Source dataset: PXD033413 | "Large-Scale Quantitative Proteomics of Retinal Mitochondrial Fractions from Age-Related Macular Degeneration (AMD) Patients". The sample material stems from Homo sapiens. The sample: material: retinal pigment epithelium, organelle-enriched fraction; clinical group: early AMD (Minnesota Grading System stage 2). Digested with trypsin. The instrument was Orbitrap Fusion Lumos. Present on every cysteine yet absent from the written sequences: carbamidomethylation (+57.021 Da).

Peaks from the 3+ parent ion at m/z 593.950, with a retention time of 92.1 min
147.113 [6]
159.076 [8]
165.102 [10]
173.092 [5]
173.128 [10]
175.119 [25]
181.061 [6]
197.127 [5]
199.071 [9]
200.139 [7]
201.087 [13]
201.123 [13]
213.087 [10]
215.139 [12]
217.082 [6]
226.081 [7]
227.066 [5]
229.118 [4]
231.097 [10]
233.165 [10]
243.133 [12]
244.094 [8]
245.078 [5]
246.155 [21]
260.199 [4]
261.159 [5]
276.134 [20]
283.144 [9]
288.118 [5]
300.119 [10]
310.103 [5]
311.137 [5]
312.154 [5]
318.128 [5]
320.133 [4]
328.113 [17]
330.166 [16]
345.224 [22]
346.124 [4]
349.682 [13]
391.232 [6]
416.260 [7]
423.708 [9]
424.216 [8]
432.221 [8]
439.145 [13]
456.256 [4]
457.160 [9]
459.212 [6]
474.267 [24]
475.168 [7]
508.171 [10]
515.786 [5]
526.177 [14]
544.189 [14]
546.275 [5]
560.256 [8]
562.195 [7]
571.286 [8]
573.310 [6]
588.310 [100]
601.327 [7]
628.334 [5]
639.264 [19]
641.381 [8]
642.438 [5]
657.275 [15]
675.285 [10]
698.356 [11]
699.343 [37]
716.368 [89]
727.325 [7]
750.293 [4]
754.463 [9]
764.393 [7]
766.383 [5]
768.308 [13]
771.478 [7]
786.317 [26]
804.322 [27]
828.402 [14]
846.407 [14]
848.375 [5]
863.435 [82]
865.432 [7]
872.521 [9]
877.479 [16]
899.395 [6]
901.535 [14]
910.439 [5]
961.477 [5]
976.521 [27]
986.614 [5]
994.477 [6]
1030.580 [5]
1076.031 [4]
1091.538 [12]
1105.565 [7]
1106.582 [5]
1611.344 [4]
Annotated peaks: int SL-CO = 173.128 | y1 = 175.119 | int SL = 201.123 | int TE-H2O = 213.087 | int LE-CO = 215.139 | a2 = 217.082 | int NE-H2O = 226.081 | b2-H2O = 227.066 | int EV = 229.118 | int TE = 231.097 | int IF-CO = 233.165 | int LE = 243.133 | int NE = 244.094 | b2 = 245.078 | y2 = 246.155 | int IF = 261.159 | int FQ = 276.134 | int ESL-H2O = 312.154 | a3 = 318.128 | b3-H2O = 328.113 | int ESL = 330.166 | y3 = 345.224 | b3 = 346.124 | y6-H2O^2 = 349.682 | y7-NH3^2 = 423.708 | y7^2 = 432.221 | y4-H2O = 456.256 | b4-H2O = 457.160 | int ESLE = 459.212 | y4 = 474.267 | b4 = 475.168 | b5-H2O = 544.189 | b5 = 562.195 | y5-NH3 = 571.286 | y5 = 588.310 | b6-H2O = 657.275 | b6 = 675.285 | y6-H2O = 698.356 | y6-NH3 = 699.343 | y6 = 716.368 | b7-H2O = 786.317 | b7 = 804.322 | y7-NH3 = 846.407 | y7 = 863.435 | b8-H2O = 899.395 | y8 = 976.521 | y9 = 1105.565
Putative IDs:
  EDTESLEIFQNEVAR	very high
PTMs: none
Chemical formula: C75H118N20O30
Backbone bonds with an ion: 13 of 14
Species: Homo sapiens